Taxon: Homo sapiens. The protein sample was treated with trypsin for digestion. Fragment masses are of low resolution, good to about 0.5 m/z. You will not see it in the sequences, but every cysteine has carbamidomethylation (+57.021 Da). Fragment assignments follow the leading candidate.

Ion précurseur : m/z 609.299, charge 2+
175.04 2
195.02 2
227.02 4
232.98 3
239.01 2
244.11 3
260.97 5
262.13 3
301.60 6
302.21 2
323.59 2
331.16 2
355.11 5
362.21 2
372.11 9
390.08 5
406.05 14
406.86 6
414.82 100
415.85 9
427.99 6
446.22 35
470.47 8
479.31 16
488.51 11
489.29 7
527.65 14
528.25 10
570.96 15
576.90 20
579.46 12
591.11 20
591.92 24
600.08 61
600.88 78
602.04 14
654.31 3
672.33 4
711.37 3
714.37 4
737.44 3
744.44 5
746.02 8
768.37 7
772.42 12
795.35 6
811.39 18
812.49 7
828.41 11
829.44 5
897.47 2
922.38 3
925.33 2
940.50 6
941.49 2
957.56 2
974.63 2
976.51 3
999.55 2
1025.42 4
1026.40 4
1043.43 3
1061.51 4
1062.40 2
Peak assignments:
ion	m/z
y1	175.04
y4	446.22
y7	828.41
y7(2+)	414.82
y8	957.56
y8(2+)	479.31
y9(2+)	527.65
b2	260.97
b3	390.08
b6	772.42
b9	1043.43
y3-H2O	331.16
y6-NH3	714.37
y7-NH3	811.39
y8-NH3	940.50
b3-H2O	372.11
b9-H2O	1025.42
b9-NH3	1026.40
a2	232.98
a3	362.21
prec-H2O(2+)	600.08
y7-NH3 isotope	812.49
y7 isotope	829.44
y8-NH3 isotope	941.49
Rank 1: YPEPERPSSR, probability 0.99
Chemical formula: C52H80N16O18
Calculated monoisotopic mass: 1216.5836 Da
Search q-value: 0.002
Order not shown by the fragments: P4-R6, P7-S9